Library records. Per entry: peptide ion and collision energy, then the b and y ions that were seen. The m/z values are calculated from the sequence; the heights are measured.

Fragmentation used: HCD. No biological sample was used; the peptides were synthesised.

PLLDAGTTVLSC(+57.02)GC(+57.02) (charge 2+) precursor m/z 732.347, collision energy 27
179.048:10000 "y1"
236.070:7500 "y2"
396.101:6299 "y3"
596.217:5898 "y5"
483.133:5298 "y4"
981.562:2100 "b10"
439.255:2000 "b4"
868.477:1899 "b9"
769.409:1500 "b8"
668.361:1300 "b7"
211.144:1000 "b2"
695.285:900 "y6"
324.228:700 "b3"
510.292:700 "b5"
567.314:500 "b6"
1068.594:500 "b11"

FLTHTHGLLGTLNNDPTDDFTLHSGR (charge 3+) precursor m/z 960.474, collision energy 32
1245.586:10000 "y11"
623.297:6201 "y11 2+"
456.231:4500 "y4"
817.432:3401 "y7"
319.172:3301 "y3"
907.478:3000 "b8"
932.458:3000 "y8"
1020.562:2800 "b9"
1047.485:2300 "y9"
670.363:2200 "y6"
1148.533:2200 "y10"
569.315:2100 "y5"
589.819:1500 "b11 2+"
1634.828:1400 "b15"
1360.613:1300 "y12"
539.296:1200 "b10 2+"
794.394:1200 "b7"
817.918:1200 "b15 2+"
600.314:1100 "b5"
232.140:1000 "y2"
409.219:1000 "y7 2+"
760.404:1000 "b14 2+"
1077.584:1000 "b10"
261.160:900 "b2"
737.373:900 "b6"
1178.632:900 "b11"
175.119:800 "y1"
454.243:800 "b8 2+"
466.733:800 "y8 2+"
1474.656:800 "y13"
1588.699:800 "y14"
499.266:600 "b4"
510.785:600 "b9 2+"
646.362:600 "b12 2+"
680.810:600 "y12 2+"
703.383:600 "b13 2+"
1405.759:600 "b13"
397.701:500 "b7 2+"
524.246:500 "y9 2+"
574.770:500 "y10 2+"
1291.716:500 "b12"
228.619:400 "y4 2+"
794.853:400 "y14 2+"
1140.554:400 "y21 2+"
851.395:300 "y15 2+"
1031.995:300 "b19 2+"
1191.078:300 "y22 2+"
1519.802:300 "b14"
285.161:200 "y5 2+"
335.685:200 "y6 2+"
866.444:200 "b16 2+"
930.430:200 "y17 2+"
1259.607:200 "y23 2+"
1859.852:200 "y17"

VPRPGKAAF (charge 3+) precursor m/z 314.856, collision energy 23
422.245:10000 "y8 2+"
166.086:300 "y1"
237.123:200 "y2"
373.719:200 "y7 2+"
590.330:200 "y6"

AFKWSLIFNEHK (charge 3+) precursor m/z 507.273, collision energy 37
674.326:10000 "y5"
284.172:7100 "y2"
527.257:4199 "y4"
733.403:3201 "b6"
620.319:2800 "b5"
787.410:2500 "y6"
413.214:1600 "y3"
147.113:1100 "y1"
987.526:1100 "y8"
337.666:1000 "y5 2+"
533.287:1000 "b4"
219.113:700 "b2"
347.208:600 "b3"
900.494:500 "y7"
1173.605:500 "y9"
497.281:400 "b8 2+"
846.487:400 "b7"
394.208:300 "y6 2+"
651.354:200 "y10 2+"
310.663:100 "b5 2+"
587.306:100 "y9 2+"

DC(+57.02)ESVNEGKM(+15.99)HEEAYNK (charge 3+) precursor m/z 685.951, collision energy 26
890.894:10000 "y15 2+"
826.373:7202 "y14 2+"
733.322:4399 "y12 2+"
276.065:3401 "b2"
782.857:2200 "y13 2+"
405.107:1200 "b3"
611.780:1100 "y10 2+"
955.370:1100 "b16 2+"
676.301:800 "y11 2+"
716.777:700 "b12 2+"
898.349:700 "b15 2+"
753.341:600 "y6"
147.113:500 "y1"
492.139:500 "b4"
624.299:500 "y5"
652.256:400 "b11 2+"
781.298:400 "b13 2+"
816.817:400 "b14 2+"
495.256:300 "y4"
591.208:300 "b5"
445.704:200 "y7 2+"
261.156:100 "y2"
424.219:100 "y3"
583.269:100 "y9 2+"
834.293:100 "b7"